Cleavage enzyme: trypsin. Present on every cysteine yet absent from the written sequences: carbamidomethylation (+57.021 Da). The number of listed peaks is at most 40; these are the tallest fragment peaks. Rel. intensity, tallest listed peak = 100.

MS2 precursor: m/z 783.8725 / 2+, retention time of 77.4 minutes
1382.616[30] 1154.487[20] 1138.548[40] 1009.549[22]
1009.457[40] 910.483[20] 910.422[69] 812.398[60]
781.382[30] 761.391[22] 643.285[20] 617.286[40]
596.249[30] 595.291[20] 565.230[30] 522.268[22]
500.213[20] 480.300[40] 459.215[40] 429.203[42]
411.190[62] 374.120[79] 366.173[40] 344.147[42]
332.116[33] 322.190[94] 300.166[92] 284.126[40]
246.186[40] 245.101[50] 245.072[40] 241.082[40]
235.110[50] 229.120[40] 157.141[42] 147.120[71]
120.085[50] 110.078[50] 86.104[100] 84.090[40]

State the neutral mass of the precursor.
Neutral mass = 2 × (m/z − 1.00728) = 1565.730 Da.

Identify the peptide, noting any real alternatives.
LADEEVESVN(+0.98)SFVK
Match confidence: 98%
Close rivals: none

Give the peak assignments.
y2	246.186
b3	300.166
DEE internal	374.120
b4-18	411.190
b4	429.203
y4	480.300
y5	595.291
y7	781.382
y8	910.422
y9	1009.549
y10	1138.548
y12	1382.616